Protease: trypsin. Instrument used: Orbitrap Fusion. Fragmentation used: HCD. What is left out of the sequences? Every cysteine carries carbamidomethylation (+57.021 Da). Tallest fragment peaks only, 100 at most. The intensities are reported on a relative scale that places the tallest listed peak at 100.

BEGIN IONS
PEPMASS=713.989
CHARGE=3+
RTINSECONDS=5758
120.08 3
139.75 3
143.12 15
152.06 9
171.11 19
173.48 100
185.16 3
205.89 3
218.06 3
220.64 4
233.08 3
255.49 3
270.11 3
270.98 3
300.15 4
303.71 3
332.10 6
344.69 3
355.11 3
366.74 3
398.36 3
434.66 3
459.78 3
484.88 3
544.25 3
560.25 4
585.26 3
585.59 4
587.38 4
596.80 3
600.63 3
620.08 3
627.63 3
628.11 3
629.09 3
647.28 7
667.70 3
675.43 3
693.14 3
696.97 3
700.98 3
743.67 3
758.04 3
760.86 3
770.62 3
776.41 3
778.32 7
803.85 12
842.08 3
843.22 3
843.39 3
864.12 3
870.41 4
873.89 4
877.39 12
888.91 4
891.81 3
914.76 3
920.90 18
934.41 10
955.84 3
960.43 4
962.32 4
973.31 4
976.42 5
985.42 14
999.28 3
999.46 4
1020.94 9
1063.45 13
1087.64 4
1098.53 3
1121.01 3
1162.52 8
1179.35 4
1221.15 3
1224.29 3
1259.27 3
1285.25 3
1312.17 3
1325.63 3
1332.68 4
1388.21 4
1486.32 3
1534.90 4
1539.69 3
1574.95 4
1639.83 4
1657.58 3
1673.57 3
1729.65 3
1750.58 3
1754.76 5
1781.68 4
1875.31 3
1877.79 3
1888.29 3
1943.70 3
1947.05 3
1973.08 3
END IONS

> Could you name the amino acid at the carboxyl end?
The residue is lysine (K).

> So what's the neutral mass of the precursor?
2138.945 Da, which is the difference m/z − 1.00728 multiplied by 3.

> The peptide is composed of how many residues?
19 residues in total.

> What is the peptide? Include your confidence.
VAESFGCNLVEGVMSHEM(+15.99)K [high]

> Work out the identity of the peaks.
560.25 [y4]; 647.28 [y5]; 778.32 [y6]; 877.39 [y7]; 934.41 [y8]; 1063.45 [y9]; 1162.52 [y10]; 803.85 [y14 2+]; 920.90 [y16 2+]; 985.42 [y17 2+]; 1020.94 [y18 2+]; 171.11 [b2]; 300.15 [b3]; 870.41 [y8-CH4SO]; 999.46 [y9-CH4SO]; 888.91 [y16-CH4SO 2+]; 976.42 [y17-H2O 2+]; 960.43 [b9-H2O]; 143.12 [a2]; 332.10 [internal-GCN]; 120.08 [F immonium]

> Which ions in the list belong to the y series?
y4, y5, y6, y7, y8, y9, y10, y14, y16, y17 and y18.

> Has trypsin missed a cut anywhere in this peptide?
No.

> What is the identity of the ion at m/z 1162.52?
What appears at m/z 1162.52 is y10, namely the last 10 residues (VEGVMSHEMK), charge 1+.